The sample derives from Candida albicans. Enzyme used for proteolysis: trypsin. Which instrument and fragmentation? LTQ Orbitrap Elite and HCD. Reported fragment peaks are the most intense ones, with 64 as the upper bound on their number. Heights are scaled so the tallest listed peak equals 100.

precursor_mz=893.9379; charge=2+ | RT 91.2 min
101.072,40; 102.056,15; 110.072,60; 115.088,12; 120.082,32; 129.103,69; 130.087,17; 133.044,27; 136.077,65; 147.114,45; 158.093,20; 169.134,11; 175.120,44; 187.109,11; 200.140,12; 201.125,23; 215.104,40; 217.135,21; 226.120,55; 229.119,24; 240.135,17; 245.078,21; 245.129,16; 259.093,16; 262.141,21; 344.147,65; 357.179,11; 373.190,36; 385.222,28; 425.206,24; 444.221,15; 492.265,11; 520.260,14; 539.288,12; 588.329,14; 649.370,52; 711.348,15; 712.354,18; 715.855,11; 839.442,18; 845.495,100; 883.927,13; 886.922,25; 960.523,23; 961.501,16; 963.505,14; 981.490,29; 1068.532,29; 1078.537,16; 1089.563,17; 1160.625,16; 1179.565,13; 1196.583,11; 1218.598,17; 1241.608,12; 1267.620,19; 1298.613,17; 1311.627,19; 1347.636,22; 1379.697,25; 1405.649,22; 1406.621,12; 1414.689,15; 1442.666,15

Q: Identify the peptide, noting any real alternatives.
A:
1) FPQFAQSPTASSIYDK: firm, 99%

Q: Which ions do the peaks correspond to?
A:
imm(Q): 101.07
imm(F): 120.08
y1-H2O: 129.10
y1-NH3: 130.09
imm(Y): 136.08
y1: 147.11
a2: 217.14
b2: 245.13
y2: 262.14
SPTA internal: 357.18
b3: 373.19
y3: 425.21
a4: 492.27
b4: 520.26
y6: 712.35
y9: 981.49
y10: 1068.53
y11-NH3: 1179.57
y11: 1196.58
y12: 1267.62
y13: 1414.69

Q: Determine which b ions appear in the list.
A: b2, b3 and b4.

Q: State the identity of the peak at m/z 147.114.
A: m/z 147.114 is identified as y1, representing the last residue (K), charge 1+.

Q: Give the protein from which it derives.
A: Dihydrolipoamide dehydrogenase-binding protein of pyruvate dehydrogenase complex (PDX1, Q5AKV6), residues 302 to 317.